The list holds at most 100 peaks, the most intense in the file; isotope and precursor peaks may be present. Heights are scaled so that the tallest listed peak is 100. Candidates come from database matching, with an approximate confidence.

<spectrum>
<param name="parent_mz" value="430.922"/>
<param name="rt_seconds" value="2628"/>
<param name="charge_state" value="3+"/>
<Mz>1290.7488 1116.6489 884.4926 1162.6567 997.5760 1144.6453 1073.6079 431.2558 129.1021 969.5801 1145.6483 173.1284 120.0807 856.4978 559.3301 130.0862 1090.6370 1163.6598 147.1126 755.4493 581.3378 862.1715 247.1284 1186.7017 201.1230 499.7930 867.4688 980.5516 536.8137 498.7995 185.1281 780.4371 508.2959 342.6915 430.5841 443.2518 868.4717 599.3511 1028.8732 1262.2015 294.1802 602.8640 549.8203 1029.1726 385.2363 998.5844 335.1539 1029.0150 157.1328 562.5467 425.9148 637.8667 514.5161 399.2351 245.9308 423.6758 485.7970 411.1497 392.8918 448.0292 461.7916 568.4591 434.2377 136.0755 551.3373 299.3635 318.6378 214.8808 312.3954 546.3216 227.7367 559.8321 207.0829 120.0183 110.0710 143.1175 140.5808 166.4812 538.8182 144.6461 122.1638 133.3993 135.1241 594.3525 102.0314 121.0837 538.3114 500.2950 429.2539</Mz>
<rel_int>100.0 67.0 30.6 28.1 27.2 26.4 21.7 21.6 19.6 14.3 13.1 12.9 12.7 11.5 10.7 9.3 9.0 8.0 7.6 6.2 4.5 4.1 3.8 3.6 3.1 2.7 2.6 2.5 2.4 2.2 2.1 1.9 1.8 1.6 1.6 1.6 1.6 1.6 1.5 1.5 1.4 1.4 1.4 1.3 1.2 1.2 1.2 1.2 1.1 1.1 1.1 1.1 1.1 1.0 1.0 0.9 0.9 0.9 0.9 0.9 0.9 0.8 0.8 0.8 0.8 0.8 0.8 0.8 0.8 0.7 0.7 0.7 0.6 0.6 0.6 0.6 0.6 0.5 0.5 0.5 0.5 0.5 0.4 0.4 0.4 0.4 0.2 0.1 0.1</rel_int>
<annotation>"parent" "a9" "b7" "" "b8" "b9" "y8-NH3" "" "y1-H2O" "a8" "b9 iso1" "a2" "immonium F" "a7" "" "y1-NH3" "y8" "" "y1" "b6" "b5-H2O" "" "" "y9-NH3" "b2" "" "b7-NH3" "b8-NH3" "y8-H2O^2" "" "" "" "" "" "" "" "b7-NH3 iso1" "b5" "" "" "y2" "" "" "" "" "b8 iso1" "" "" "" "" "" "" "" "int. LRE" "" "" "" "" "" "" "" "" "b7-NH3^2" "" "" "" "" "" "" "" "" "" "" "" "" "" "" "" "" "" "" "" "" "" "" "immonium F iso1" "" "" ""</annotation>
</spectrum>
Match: SLLRERELFK
Probability: 99%
Formula: C58H99N17O16
Monoisotopic mass: 1289.7456 Da
Intensity explained: 76%
Cleavages seen: 6 of 9
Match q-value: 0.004
Species: Homo sapiens
Order not fixed by the main ion series: S1-L2, L3-E5

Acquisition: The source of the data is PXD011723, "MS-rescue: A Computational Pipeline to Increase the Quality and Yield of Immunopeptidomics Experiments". The sample analysed here came from Homo sapiens. Sample conditions: strain: Jurkat; material: cells; health: T-cell acute lymphoblastic leukemia; treatment: lysis with Triton X-100; dose: 0.113% (w/v); detergent concentration: high relative to critical micelle concentration; extract: HLA class I immunoprecipitation (W6/32); fraction: pooled odd fractions. Enzyme: none (no digestion step). Spectra were acquired on Orbitrap Fusion Lumos.